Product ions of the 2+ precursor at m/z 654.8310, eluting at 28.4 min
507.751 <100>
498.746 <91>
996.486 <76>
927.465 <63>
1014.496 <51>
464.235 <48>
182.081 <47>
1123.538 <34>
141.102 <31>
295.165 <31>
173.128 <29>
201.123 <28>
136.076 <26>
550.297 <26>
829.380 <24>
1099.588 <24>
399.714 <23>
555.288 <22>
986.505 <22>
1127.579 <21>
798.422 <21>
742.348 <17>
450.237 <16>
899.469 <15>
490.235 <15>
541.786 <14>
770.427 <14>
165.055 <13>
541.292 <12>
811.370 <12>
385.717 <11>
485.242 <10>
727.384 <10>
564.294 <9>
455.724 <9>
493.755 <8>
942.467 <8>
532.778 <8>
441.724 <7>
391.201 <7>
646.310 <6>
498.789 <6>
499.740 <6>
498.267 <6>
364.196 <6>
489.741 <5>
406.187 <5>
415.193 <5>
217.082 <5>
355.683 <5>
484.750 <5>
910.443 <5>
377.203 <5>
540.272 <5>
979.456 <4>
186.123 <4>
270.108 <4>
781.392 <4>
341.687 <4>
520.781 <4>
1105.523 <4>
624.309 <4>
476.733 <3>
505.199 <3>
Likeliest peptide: (cam)-KPRSSNAESLY
How sure: more likely than not, 65%
Lower-ranked matches: K(cam)PRSSNAESLY (less likely, 25%)
The fragments leave the site open.
Observed mass: 1307.647 Da
Ion assignments for the leading candidate: 507.751 [b9²⁺], 498.746 [b9-H2O²⁺], 996.486 [b9-H2O], 927.465 [b8], 1014.496 [b9], 464.235 [b8²⁺], 182.081 [y1], 1123.538 [y10], 295.165 [y2], 173.128 [internal SL-CO], 201.123 [internal SL], 136.076 [immonium Y], 1099.588 [a10], 399.714 [b7²⁺], 555.288 [b10-H2O²⁺], 986.505 [a9], 1127.579 [b10], 798.422 [b7], 899.469 [a8], 770.427 [a7], 727.384 [b6], 564.294 [b10²⁺], 455.724 [b8-NH3²⁺], 391.201 [b7-NH3²⁺], 364.196 [b6²⁺], 217.082 [internal ES], 355.683 [b6-NH3²⁺], 910.443 [b8-NH3], 186.123 [b1], 781.392 [b7-NH3], 1105.523 [y10-H2O]

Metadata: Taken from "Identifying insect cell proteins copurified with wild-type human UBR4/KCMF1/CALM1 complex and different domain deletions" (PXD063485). The sample derives from Trichoplusia ni. Sample details: strain: High Five cells; material: purified recombinant human UBR4/KCMF1/CALM1 complex with copurified insect proteins; extract: HisTrap affinity and size-exclusion purification. Proteins were cut into peptides with trypsin. Mass spectrometer: Orbitrap Exploris 480. Fragmentation method: HCD.